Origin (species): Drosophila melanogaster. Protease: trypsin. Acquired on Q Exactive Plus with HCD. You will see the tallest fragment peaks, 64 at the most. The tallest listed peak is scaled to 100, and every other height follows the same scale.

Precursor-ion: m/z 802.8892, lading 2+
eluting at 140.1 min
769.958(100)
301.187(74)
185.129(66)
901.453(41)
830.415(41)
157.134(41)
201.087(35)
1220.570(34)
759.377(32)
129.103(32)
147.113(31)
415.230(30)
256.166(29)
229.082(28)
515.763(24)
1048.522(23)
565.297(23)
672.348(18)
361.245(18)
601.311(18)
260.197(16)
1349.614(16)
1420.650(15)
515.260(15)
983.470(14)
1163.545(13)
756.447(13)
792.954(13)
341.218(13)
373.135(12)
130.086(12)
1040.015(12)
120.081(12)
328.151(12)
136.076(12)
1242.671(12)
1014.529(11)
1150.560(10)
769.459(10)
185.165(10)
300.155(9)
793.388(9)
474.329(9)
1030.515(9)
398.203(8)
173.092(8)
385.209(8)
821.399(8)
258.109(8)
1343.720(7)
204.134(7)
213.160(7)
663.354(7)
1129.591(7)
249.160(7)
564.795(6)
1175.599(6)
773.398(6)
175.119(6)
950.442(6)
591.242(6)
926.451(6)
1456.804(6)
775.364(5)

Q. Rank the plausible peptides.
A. ALAEGDFAASAWNPGK (almost certain)

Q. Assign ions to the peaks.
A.
y1	147.113
y2	204.134
y3	301.187
y4	415.230
y5	601.311
y6	672.348
y7	759.377
y8	830.415
y9	901.453
y10	1048.522
y11	1163.545
y12	1220.570
y13	1349.614
y14	1420.650
b2	185.129
b3	256.166
b4	385.209
b8	775.364
y1-18	129.103
y1-17	130.086
y4-17	398.203
y10-18	1030.515
y10-18^2+	515.763
a2	157.134
int(AE-28)	173.092
int(AE)	201.087
int(AEG)	258.109
int(AEGD)	373.135
imm F	120.081
Likely co-fragmented peptide: LVQLSLEGSGLADSSK [z=2] - b2 213.160, b3 341.218, y9 821.399, y10 950.442, y12 1150.560